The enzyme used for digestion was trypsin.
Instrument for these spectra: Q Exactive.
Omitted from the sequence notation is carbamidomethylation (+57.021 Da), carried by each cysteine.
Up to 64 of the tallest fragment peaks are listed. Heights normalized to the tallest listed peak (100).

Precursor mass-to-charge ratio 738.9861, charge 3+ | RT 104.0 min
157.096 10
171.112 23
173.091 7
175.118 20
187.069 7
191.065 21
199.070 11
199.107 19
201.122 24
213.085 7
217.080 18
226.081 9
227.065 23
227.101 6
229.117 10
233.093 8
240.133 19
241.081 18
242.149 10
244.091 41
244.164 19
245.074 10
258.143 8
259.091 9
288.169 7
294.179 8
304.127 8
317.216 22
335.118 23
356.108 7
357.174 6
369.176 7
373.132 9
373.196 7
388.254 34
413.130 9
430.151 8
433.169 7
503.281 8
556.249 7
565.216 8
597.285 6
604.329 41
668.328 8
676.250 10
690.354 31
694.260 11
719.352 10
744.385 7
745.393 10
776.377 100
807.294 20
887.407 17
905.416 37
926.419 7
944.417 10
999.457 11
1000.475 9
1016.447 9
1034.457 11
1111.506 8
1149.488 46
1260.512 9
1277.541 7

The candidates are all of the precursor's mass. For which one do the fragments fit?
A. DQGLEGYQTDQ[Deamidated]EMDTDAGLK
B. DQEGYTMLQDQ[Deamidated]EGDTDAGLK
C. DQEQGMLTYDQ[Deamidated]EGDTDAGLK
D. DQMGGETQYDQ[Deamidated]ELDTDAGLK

Selected: B, DQEGYTMLQDQ[Deamidated]EGDTDAGLK.

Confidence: high
Fragment ions: 317.216 y3 +GLK, 388.254 y4 +A, 503.281 y5 +D, 604.329 y6 +T, 719.352 y7 +D, 776.377 y8 +G, 905.416 y9 +E, 1034.457 y10 +Q[Deamidated], 1149.488 y11 +D, 1277.541 y12 +Q, 244.091 b2 +DQ, 373.132 b3 +E, 430.151 b4 +G, 694.260 b6 +YT, 887.407 y9-H2O, 1016.447 y10-H2O, 1260.512 y12-NH3, 226.081 b2-H2O, 227.065 b2-NH3, 356.108 b3-NH3, 413.130 b4-NH3, 676.250 b6-H2O, 807.294 b7-H2O, 171.112 internal GL, 187.069 internal EG, 199.070 internal DT-H2O, 217.080 internal DT, 233.093 internal TM, 241.081 internal Q[Deamidated]E-H2O, 242.149 internal LQ, 245.074 internal DQ[Deamidated], 259.091 internal Q[Deamidated]E, 357.174 internal LQD